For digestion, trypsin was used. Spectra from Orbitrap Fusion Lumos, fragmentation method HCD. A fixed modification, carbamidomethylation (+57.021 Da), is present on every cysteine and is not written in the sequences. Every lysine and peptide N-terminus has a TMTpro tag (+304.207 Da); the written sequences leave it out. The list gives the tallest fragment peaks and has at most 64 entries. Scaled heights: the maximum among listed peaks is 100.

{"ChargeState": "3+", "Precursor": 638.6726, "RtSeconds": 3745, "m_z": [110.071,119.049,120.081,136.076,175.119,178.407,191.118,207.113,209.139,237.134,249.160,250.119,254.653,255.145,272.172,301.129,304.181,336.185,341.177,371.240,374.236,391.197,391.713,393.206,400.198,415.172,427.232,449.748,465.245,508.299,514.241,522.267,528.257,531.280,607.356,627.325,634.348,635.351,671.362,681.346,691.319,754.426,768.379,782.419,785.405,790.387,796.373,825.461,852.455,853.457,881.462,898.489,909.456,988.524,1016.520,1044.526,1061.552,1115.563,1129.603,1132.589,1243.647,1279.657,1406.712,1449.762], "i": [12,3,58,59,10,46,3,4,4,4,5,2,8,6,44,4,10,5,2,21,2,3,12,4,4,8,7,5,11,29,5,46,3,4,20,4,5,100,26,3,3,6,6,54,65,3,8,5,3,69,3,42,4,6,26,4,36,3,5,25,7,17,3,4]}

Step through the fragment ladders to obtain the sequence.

Precursor (3+) at m/z 638.6726: neutral mass 1912.996 Da.

y ladder, read from the C-terminal end, beginning with water plus a proton (19.018):
y1 175.119: +156.101 = R
y2 272.172: +97.053 = P
y3 371.240: +99.068 = V
y4 508.299: +137.059 = H
y5 671.362: +163.063 = Y
y6 785.405: +114.043 = N
y7 898.489: +113.084 = L/I
y8 1061.552: +163.063 = Y
y9 1132.589: +71.037 = A
y10 1279.657: +147.068 = F
y12 1449.762: +170.105 = perhaps A + V, or G + L/I (order unknown)
From the final y ion to the full peptide (MH+): 464.24 = C(+57.02) with the terminal +304.21

Beginning at a proton (1.007), read the b ions from the N-terminus:
b1 465.245: +464.238 = C(+57.02) with the terminal +304.21
b2 522.267: +57.022 = G
b3 635.351: +113.084 = L/I
b4 782.419: +147.068 = F
b5 853.457: +71.038 = A
b6 1016.520: +163.063 = Y
b7 1129.603: +113.083 = L/I
b8 1243.647: +114.044 = N
b9 1406.712: +163.065 = Y

The matching peptide is CGIFAYLNYHVPR; 1912.994 Da is its calculated mass. The mass differences alone cannot distinguish L from I.

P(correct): 99%
Marked peaks: 635.35 b_3; 853.46 b_5; 785.41 y_6; 136.08 immonium Y; 120.08 immonium F; 782.42 b_4; 522.27 b_2; 272.17 y_2; 898.49 y_7; 1061.55 y_8; 508.30 y_4; 1016.52 b_6; 671.36 y_5; 1132.59 y_9; 371.24 y_3; 607.36 a_3; 1279.66 y_10; 110.07 immonium H; 465.25 b_1; 175.12 y_1; 254.65 y_4++; 415.17 int. NYH; 1243.65 b_8; 768.38 y_6-NH3; 754.43 a_4; 255.15 y_2-NH3; 988.52 a_6; 336.19 y_5++; 1129.60 b_7; 514.24 int. NYHV; 449.75 y_7++; 825.46 a_5; 301.13 int. YH; 237.13 int. HV; 531.28 y_8++; 393.21 y_6++; 400.20 int. YHV; 1044.53 y_8-NH3; 209.14 int. HV-CO; 1449.76 y_12; 881.46 y_7-NH3; 1406.71 b_9; 528.26 int. LNYH; 1115.56 y_9-NH3; 391.20 int. YLN